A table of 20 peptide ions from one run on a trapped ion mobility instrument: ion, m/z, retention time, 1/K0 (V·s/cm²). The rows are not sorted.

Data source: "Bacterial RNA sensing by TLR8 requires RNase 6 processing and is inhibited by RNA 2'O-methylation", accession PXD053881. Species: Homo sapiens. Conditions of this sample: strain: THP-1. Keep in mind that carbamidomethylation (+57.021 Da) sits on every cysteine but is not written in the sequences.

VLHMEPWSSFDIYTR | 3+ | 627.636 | 76.9 min | 0.833
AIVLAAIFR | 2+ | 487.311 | 78.4 min | 0.857
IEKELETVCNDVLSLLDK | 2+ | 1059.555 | 88.8 min | 1.234
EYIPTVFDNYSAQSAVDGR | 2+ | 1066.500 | 72.6 min | 1.168
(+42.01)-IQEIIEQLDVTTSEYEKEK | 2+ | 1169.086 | 88.7 min | 1.287
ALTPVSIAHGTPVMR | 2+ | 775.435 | 48.9 min | 1.082
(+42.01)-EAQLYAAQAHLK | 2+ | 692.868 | 37.3 min | 1.015
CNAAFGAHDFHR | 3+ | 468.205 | 14.7 min | 0.735
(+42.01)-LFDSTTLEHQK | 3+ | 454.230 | 27.6 min | 0.743
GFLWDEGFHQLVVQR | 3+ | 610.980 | 78.7 min | 0.847
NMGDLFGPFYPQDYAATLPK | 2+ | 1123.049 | 88.1 min | 1.240
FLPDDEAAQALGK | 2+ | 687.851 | 52.9 min | 0.961
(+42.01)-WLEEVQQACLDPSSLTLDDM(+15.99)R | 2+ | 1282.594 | 90.3 min | 1.317
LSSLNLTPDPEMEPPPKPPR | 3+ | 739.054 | 59.0 min | 0.867
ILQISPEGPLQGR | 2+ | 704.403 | 58.2 min | 1.007
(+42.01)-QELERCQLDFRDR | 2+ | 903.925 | 62.7 min | 1.069
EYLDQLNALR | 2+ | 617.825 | 61.9 min | 0.903
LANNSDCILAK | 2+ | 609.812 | 23.4 min | 0.916
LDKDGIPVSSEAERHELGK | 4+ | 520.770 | 26.3 min | 0.814
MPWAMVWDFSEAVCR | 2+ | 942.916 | 90.8 min | 1.134